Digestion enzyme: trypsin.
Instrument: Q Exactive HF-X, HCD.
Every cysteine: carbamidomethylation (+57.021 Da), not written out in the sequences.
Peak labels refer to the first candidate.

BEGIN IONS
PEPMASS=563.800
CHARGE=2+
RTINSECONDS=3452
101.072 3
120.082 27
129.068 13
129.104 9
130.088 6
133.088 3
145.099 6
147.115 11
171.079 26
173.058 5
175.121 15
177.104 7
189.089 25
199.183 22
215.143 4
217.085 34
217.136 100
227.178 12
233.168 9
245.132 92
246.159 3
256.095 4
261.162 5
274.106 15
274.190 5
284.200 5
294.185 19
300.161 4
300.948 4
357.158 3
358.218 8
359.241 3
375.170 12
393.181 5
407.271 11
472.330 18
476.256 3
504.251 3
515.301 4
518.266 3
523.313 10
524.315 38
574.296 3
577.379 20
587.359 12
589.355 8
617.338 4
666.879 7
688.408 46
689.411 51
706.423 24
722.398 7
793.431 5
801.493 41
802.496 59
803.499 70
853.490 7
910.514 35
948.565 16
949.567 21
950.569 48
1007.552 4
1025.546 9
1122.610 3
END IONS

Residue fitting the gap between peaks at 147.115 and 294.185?
A residue mass of 147.068, that of phenylalanine (F), matches the observed gap of 147.070.

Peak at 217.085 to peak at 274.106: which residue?
Gap 57.021: glycine (G), residue mass 57.021.

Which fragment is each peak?
147.115 is y1 +K, 294.185 is y2 +F, 407.271 is y3 +L, 577.379 is y5 +GL, 706.423 is y6 +E, 853.490 is y7 +F, 910.514 is y8 +G, 1025.546 is y9 +D, 217.085 is b2 +TD, 274.106 is b3 +G, 129.104 is y1-H2O, 130.088 is y1-NH3, 688.408 is y6-H2O, 256.095 is b3-H2O, 189.089 is a2, 284.200 is internal GLL, 300.161 is internal EGL, 120.082 is immonium F

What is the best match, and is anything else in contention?
TDGFEGLLFK, 99%

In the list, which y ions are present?
y1, y2, y3, y5, y6, y7, y8 and y9.

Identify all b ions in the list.
b2 and b3.